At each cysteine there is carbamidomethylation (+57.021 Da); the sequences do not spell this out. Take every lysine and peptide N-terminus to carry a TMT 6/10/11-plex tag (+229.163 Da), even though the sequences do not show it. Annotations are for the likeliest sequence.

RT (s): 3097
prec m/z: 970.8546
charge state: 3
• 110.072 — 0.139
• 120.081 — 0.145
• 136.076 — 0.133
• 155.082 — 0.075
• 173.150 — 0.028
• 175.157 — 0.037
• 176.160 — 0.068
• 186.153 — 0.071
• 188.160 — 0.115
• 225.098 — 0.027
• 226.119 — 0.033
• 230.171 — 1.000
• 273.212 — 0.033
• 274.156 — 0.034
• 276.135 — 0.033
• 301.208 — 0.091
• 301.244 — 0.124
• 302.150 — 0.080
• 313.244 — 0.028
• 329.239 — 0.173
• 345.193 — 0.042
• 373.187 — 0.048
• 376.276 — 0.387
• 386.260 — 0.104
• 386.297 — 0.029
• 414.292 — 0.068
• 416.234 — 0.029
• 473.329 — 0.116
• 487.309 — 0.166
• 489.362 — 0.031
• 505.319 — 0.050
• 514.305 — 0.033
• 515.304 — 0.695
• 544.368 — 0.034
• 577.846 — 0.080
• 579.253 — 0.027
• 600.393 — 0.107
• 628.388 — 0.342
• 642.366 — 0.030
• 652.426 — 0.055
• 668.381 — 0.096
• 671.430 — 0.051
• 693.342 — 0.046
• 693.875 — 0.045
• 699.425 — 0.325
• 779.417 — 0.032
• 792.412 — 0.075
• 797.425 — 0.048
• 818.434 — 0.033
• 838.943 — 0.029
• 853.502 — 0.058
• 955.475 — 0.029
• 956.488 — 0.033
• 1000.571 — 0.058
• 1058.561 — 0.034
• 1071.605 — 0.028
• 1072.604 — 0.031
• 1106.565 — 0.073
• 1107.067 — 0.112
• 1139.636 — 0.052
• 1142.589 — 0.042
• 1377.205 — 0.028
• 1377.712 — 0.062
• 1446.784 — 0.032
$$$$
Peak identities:
| m/z | ion |
|---|---|
| 120.081 | imm. F |
| 136.076 | imm. Y |
| 155.082 | int(PG) |
| 226.119 | int(APG) |
| 230.171 | intact tag |
| 276.135 | int(GFA) |
| 301.244 | a1 |
| 302.150 | int(PGF) |
| 329.239 | b1 |
| 373.187 | int(APGF) |
| 376.276 | y1 |
| 386.260 | b2 |
| 487.309 | a3 |
| 505.319 | y2 |
| 515.304 | b3 |
| 577.846 | y5²⁺ |
| 600.393 | a4 |
| 628.388 | b4 |
| 642.366 | y6²⁺ |
| 668.381 | y3 |
| 671.430 | a5 |
| 699.425 | b5 |
| 779.417 | y4-H2O |
| 797.425 | y4 |
| 838.943 | y9²⁺ |
| 853.502 | b7 |
| 1000.571 | b8 |
| 1071.605 | b9 |
| 1072.604 | b9+i |
| 1106.565 | y14²⁺ |
| 1107.067 | y14²⁺+i |
| 1446.784 | y7 |
Assignment: VGEIAPGFAYSE(me)YEKEYEK
Conf.: high
PTMs: methylation on E12; Elemental formula: C127[13C]12H207N24[15N]3O40; Error: +3.9 ppm; Intensity explained: 75%; Backbone bonds with an ion: 16 of 18; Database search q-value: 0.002; Protein match: Titin (Ttn, A2ASS6); Position in protein: 1204-1222; Measured neutral mass: 2909.542 Da; Residues the ladder does not order: P6-G7, S11-E12

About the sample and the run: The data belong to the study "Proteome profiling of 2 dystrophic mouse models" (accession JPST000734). Source organism: Mus musculus. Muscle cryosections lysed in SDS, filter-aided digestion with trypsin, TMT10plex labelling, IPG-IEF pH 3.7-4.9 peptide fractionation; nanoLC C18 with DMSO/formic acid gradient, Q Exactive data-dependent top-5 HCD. Sample conditions: strain: C57BL/6 background; material: tibialis anterior muscle; health: mixed: healthy and Duchenne muscular dystrophy models; time: 16 weeks of age; multiplexed genotypes: wild type, mdx, mdx52 (3 mice each); fraction: IEF fraction 57. The protein sample was treated with trypsin for digestion. Acquired on Q Exactive with HCD.